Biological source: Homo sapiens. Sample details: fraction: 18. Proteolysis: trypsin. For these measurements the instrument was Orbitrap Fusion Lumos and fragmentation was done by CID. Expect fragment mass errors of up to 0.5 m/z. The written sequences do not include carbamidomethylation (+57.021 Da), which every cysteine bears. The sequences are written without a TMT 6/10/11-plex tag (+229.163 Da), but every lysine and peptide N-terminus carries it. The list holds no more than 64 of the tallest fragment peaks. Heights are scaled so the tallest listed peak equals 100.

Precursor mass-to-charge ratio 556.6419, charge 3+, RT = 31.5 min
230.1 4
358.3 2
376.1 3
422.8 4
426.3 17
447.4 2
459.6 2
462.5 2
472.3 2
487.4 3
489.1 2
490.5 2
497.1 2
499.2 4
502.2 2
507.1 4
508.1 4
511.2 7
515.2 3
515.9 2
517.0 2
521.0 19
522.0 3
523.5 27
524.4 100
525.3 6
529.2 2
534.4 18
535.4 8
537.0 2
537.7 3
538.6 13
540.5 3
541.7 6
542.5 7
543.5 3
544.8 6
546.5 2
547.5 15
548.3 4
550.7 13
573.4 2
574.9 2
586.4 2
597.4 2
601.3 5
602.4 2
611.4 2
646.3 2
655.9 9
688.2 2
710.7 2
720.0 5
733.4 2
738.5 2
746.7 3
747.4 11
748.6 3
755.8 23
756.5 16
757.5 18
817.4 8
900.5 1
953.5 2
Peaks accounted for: 426.3: y5^2, 534.4: y7^2, 655.9: y10^2, 601.3: b4, 817.4: b6, 747.4: b10^2, 586.4: y3-NH3, 524.4: b8-H2O^2, 550.7: parent-H2O^3, 602.4: b4 iso1
Matches: {"QGGESETFAKR": "confident, 99%"}
Modifications: only the fixed ones
Elemental formula: C66[13C]8H120N18[15N]2O23
Monoisotopic mass: 1666.9044 Da
Protein: Mothers against decapentaplegic homolog 4 (SMAD4, Q13485)
Protein positions: 28-38
Protein's organism: Homo sapiens